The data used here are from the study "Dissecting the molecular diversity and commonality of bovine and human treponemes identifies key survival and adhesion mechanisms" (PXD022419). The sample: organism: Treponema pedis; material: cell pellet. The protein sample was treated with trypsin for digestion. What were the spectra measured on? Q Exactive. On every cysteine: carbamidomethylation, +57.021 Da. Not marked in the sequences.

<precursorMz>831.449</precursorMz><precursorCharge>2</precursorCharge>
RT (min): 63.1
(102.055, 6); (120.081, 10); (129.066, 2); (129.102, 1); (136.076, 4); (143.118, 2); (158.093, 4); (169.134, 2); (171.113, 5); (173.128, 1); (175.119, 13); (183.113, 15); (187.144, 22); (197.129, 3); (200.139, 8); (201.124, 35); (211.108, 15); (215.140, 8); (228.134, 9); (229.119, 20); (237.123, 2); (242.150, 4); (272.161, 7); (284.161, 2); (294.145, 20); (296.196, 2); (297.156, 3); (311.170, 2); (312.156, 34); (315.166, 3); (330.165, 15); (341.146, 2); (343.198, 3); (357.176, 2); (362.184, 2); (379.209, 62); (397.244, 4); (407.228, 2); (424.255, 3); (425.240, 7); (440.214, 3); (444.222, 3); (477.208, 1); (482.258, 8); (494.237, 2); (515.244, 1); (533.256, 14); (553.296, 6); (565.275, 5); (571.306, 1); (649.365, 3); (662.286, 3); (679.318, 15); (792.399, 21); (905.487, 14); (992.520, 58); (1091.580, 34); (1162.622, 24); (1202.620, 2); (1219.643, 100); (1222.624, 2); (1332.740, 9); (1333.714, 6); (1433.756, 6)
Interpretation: EVTIGAVSLLNADGFR (firm, 99%)
Mods: none
Monoisotopic mass: 1660.8784 Da
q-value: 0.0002
Neutral mass: 1660.883 Da
Stretches of unproven order: E1-V2, G14-F15
Peaks accounted for:
* 175.119 = y1
* 379.209 = y3
* 494.237 = y4
* 565.275 = y5
* 679.318 = y6
* 792.399 = y7
* 905.487 = y8
* 992.520 = y9
* 1091.580 = y10
* 1162.622 = y11
* 1219.643 = y12
* 1332.740 = y13
* 1433.756 = y14
* 229.119 = b2
* 330.165 = b3
* 571.306 = b6
* 158.093 = y1-NH3
* 362.184 = y3-NH3
* 477.208 = y4-NH3
* 662.286 = y6-NH3
* 1202.620 = y12-NH3
* 211.108 = b2-H2O
* 312.156 = b3-H2O
* 425.240 = b4-H2O
* 482.258 = b5-H2O
* 553.296 = b6-H2O
* 102.055 = a1
* 201.124 = a2
* 129.066 = int. GA
* 143.118 = int. IG-CO
* 171.113 = int. IG
* 187.144 = int. TI-CO
* 197.129 = int. TI-H2O
* 200.139 = int. LN-CO
* 215.140 = int. TI
* 228.134 = int. LN
* 242.150 = int. IGA
* 272.161 = int. TIG
* 315.166 = int. GAVS
* 343.198 = int. TIGA
* 120.081 = Imm-F